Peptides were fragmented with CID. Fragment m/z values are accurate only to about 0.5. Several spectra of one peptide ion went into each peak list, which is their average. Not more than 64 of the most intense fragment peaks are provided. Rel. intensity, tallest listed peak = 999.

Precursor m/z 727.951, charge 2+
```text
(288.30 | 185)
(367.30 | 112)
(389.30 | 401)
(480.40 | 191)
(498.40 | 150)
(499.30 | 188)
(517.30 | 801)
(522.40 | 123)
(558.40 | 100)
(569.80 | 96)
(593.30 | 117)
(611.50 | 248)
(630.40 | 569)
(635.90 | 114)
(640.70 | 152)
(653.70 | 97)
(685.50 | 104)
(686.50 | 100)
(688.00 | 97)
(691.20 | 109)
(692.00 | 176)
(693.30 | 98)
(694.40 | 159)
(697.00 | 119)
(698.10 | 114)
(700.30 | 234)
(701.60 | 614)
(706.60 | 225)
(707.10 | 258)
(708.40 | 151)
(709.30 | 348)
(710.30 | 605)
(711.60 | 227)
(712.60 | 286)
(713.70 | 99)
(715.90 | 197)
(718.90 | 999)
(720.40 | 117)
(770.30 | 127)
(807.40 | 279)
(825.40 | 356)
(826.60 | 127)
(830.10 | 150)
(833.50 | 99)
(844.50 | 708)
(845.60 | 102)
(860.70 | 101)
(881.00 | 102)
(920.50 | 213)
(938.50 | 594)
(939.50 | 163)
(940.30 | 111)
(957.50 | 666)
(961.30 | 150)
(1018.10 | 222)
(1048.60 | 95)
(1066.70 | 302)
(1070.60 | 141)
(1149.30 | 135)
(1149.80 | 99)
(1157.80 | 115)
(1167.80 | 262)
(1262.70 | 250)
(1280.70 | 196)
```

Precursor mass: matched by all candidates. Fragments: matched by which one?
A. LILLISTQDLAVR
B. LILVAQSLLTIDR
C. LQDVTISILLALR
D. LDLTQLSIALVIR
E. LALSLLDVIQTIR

E; LALSLLDVIQTIR. Ion types: b and y; matched: 4 for A, 2 for B, 4 for C, 3 for D and 16 for E.

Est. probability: 99%
Peak labels: 288.30 y2, 367.30 b4-H2O, 389.30 y3, 480.40 b5-H2O, 498.40 b5, 499.30 y4-H2O, 517.30 y4, 611.50 b6, 630.40 y5, 635.90 y11²⁺, 708.40 b7-H2O, 718.90 p-H2O²⁺, 825.40 b8, 826.60 b8 iso1, 844.50 y7, 845.60 y7 iso1, 920.50 b9-H2O, 938.50 b9, 939.50 b9 iso1, 957.50 y8, 1048.60 b10-H2O, 1066.70 b10, 1070.60 y9, 1149.80 b11-H2O, 1157.80 y10, 1167.80 b11, 1262.70 b12-H2O, 1280.70 b12